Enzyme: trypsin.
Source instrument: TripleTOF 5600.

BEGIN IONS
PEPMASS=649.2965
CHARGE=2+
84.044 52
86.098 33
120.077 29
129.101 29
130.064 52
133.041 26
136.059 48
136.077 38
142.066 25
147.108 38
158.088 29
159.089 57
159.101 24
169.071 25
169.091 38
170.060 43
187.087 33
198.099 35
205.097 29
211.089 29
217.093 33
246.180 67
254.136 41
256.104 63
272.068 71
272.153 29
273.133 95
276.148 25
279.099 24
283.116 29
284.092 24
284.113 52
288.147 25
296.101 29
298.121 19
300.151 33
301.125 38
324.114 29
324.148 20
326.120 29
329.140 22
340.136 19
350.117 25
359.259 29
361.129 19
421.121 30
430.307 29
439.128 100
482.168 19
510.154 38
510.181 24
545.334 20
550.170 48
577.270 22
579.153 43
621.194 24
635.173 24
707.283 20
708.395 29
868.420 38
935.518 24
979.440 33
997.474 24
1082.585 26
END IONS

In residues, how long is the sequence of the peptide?
10 residues.

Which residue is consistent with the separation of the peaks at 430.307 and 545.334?
Between the peaks lies a gap of 115.027, matching aspartate (D), for which the residue mass is 115.027.

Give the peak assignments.
84.044,immonium E-H2O
86.098,immonium L/I
129.101,y1-H2O
136.077,immonium Y
159.089,immonium W
246.180,y2
273.133,a2
283.116,b2-H2O
301.125,b2
359.259,y3
430.307,y4
439.128,internal C[+57.0215]YD
545.334,y5
708.395,y6
868.420,y7
979.440,y8-H2O
997.474,y8

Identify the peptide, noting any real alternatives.
NWEC[+57.0215]YDAIVK
Estimated confidence: 0.99

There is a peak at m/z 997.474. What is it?
You are looking at y8 at m/z 997.474, which corresponds to the last 8 residues (ECYDAIVK), charge 1+.